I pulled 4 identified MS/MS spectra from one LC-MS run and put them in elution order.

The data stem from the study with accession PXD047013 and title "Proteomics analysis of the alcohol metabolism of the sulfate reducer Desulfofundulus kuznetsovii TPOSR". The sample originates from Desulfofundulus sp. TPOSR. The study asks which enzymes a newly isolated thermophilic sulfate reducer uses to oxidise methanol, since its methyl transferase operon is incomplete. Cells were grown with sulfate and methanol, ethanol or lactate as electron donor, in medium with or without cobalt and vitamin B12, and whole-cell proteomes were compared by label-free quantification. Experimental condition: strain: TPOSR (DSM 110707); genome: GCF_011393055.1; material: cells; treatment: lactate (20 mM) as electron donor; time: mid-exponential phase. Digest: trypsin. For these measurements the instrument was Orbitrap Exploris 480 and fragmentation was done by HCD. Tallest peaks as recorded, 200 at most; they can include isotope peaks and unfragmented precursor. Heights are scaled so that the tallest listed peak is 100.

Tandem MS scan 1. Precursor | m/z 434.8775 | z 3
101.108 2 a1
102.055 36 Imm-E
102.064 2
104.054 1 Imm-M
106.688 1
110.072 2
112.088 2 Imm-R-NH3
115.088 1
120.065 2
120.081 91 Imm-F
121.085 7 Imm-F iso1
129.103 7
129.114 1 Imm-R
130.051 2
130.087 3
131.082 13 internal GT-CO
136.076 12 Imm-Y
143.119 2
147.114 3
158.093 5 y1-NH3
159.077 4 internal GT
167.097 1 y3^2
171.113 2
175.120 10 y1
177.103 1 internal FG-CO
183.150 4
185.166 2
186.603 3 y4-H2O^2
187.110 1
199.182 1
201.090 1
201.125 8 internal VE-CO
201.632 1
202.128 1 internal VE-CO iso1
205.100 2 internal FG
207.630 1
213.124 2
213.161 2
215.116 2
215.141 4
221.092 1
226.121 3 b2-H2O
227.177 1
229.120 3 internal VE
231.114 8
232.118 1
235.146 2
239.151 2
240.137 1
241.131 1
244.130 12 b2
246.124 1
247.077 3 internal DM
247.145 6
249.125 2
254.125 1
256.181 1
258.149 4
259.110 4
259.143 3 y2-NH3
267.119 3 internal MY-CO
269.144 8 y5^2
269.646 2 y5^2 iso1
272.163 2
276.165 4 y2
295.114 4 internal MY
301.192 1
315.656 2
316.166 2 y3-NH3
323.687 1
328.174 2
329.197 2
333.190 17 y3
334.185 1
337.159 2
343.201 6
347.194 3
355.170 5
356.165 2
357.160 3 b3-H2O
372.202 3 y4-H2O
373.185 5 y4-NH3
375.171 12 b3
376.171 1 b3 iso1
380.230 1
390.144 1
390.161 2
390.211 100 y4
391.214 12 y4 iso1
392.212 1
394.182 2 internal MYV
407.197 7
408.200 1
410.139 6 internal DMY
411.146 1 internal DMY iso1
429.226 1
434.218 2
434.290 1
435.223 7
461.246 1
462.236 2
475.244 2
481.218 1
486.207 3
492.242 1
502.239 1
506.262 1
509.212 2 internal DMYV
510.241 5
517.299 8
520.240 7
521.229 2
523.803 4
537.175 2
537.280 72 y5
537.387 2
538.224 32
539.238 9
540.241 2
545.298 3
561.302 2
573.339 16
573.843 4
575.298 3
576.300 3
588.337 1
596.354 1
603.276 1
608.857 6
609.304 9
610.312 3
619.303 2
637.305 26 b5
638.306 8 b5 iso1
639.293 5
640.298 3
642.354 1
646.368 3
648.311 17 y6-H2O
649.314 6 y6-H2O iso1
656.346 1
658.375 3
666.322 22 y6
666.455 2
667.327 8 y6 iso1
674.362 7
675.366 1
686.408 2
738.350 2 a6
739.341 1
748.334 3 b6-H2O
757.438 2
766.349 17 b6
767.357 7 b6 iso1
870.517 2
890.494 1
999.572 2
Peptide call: KDMYVEFGGTR 99%
PTMs: none
Molecular formula: C57H87N15O18S
Backbone bonds with an ion: 8 of 10
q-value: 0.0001
Neutral mass: 1301.611 Da

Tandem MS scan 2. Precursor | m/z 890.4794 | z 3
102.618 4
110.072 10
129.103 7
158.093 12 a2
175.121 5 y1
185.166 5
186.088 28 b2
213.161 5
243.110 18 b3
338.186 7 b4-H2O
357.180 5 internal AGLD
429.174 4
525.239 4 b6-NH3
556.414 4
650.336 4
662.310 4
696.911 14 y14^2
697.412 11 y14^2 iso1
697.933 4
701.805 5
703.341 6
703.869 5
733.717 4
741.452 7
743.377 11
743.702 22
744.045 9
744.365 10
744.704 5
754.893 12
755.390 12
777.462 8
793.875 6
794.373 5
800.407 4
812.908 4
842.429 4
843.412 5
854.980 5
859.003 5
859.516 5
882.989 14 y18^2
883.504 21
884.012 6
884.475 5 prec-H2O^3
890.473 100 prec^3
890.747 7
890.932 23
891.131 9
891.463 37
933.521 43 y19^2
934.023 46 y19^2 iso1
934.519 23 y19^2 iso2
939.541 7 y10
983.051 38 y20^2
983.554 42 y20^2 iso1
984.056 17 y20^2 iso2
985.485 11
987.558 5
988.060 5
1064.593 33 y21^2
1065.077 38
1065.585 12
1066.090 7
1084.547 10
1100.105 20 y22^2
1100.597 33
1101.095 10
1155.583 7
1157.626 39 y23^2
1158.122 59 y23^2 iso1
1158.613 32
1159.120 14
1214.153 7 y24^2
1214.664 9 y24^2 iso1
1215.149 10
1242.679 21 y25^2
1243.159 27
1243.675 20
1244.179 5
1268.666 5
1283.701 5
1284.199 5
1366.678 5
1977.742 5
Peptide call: NAGLDAYVTGSLDRPVTPGNIALAAGR 90%
PTMs: none
Molecular formula: C115H189N35O38
Backbone bonds with an ion: 11 of 26
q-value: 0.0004
Source protein: Transcription-repair-coupling factor (mfd, A0A1M6CV86)
Neutral mass: 2668.416 Da

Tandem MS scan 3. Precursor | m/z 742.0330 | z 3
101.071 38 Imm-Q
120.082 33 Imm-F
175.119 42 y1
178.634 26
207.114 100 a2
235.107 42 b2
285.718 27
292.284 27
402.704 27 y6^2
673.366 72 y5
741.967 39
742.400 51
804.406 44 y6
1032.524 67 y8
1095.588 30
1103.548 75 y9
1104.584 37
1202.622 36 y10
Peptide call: SFMTAEQVQVADLMQQLER 90%
PTMs: none
Molecular formula: C94H154N26O32S2
Backbone bonds with an ion: 7 of 18
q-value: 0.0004
Source protein: Endonuclease MutS2 (mutS2, A0A1M6F579)
Neutral mass: 2223.077 Da

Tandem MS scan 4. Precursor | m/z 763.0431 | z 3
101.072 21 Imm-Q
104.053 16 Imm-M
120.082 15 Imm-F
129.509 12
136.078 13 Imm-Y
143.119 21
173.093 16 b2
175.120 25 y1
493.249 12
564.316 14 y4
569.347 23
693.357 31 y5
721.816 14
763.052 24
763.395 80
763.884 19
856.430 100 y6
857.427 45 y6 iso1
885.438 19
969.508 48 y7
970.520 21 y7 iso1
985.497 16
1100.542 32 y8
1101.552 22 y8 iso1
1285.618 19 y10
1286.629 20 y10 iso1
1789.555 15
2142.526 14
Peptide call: TAVNVEMASVGQMIYEEFIR 90%
PTMs: none
Molecular formula: C100H159N25O32S2
Backbone bonds with an ion: 8 of 19
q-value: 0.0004
Source protein: Flagellar motor switch protein FliM (SAMN02745219_01558, A0A1M6FUS6)
Neutral mass: 2286.107 Da